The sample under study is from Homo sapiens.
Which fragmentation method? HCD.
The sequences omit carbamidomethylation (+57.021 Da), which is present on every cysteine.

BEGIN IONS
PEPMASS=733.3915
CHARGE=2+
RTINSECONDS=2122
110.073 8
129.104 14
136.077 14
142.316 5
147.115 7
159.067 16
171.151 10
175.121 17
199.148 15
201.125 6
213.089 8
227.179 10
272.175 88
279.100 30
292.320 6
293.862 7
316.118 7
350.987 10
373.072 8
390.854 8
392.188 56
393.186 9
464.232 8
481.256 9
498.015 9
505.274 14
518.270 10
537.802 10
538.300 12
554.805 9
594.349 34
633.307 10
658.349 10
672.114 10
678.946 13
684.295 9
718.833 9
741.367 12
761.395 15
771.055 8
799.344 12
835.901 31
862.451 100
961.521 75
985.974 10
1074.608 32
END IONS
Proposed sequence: YDILVTKDNQTR
Assignment confidence: 99%
Formula: C63H104N18O22
Calculated mass: 1464.7573 Da
Precursor error: +7.6 ppm
Share of listed intensity explained: 55%
Bond coverage: 8 of 11
Species: Homo sapiens
Measured neutral mass: 1464.768 Da
Matched peaks: 862.451 y7 | 961.521 y8 | 392.188 b3 | 594.349 y10++ | 1074.608 y9 | 279.100 b2 | 175.121 y1 | 761.395 y6 | 505.274 b4 | 136.077 imm(Y) | 538.300 y9++ 13C | 633.307 y5 | 518.270 y4 | 537.802 y9++ | 227.179 internal-IL | 481.256 y8++ | 201.125 internal-VT